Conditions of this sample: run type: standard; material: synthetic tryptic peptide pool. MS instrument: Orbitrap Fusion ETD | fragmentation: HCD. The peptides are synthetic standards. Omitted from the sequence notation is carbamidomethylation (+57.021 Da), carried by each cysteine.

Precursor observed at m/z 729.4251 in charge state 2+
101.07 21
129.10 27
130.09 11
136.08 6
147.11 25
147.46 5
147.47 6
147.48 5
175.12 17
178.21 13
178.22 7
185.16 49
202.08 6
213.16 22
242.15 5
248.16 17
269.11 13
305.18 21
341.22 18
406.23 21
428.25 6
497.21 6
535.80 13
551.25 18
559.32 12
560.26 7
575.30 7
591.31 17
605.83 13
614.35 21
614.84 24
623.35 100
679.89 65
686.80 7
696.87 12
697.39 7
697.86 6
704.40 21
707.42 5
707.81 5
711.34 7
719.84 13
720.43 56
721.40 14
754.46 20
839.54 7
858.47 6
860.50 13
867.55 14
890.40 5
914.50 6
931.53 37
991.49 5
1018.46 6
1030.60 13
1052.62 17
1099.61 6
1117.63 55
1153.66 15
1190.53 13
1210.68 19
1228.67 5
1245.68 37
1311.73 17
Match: VLQSVARIGQTGTK, probability 99%
PTMs: none | Formula: C62H112N20O20 | Calculated monoisotopic mass: 1456.8362 Da | Precursor mass error: -0.4 ppm | Matched intensity: 72% | Backbone bonds with an ion: 12 of 13 | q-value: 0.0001 | Measured neutral mass: 1456.836 Da | Stretches of unproven order: G9-Q10
Annotated peaks:
623.35	y12^2+
679.89	y13^2+
1117.63	y11
185.16	a2
931.53	y9
1245.68	y12
129.10	y1-18
147.11	y1
614.84	y12-17^2+
213.16	b2
101.07	Imm-Q
406.23	y4
614.35	y12-18^2+
305.18	y3
704.40	y7
754.46	b7
1210.68	b12
341.22	b3
591.31	y6
1052.62	b10
1311.73	b13
248.16	y2
1153.66	b11
867.55	b8
860.50	y8
1030.60	y10
559.32	y11^2+
130.09	y1-17
839.54	a8
428.25	b4
914.50	y9-17
1099.61	y11-18
1228.67	y12-17
242.15	int(LQ)